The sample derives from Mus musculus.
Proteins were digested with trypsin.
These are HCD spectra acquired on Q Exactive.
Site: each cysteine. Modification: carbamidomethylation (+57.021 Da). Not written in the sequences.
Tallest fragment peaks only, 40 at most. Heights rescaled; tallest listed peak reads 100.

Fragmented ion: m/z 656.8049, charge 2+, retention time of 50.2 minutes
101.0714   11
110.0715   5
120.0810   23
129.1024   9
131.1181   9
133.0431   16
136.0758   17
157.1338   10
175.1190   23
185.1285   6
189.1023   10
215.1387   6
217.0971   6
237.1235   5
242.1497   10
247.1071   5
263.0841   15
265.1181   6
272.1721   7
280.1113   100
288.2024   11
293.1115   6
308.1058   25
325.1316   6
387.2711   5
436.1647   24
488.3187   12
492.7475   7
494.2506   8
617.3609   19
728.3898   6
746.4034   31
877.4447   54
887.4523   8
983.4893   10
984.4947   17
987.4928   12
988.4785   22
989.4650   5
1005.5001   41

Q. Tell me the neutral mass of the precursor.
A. Result 1311.595 Da; calc: (m/z − 1.00728) × 2.

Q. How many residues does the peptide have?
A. A total of 10 residues.

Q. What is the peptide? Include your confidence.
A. {"CFQMEETVLR": 0.99}

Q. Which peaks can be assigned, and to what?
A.
mz,ion
101.0714,Q immonium
120.0810,F immonium
133.0431,a1
175.1190,y1
280.1113,a2
288.2024,y2
308.1058,b2
387.2711,y3
436.1647,b3
488.3187,y4
494.2506,y8-H2O++
617.3609,y5
728.3898,y6-H2O
746.4034,y6
877.4447,y7
987.4928,y8-H2O
988.4785,y8-NH3
1005.5001,y8

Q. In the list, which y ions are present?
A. y1, y2, y3, y4, y5, y6, y7 and y8.

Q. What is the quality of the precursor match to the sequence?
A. Expected m/z 656.8048; deviation +0.1 ppm.

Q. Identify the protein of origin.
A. Guanine nucleotide-binding protein-like 3-like protein (Gnl3l, Q6PGG6), residues 145 to 154.

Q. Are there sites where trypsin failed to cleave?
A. None.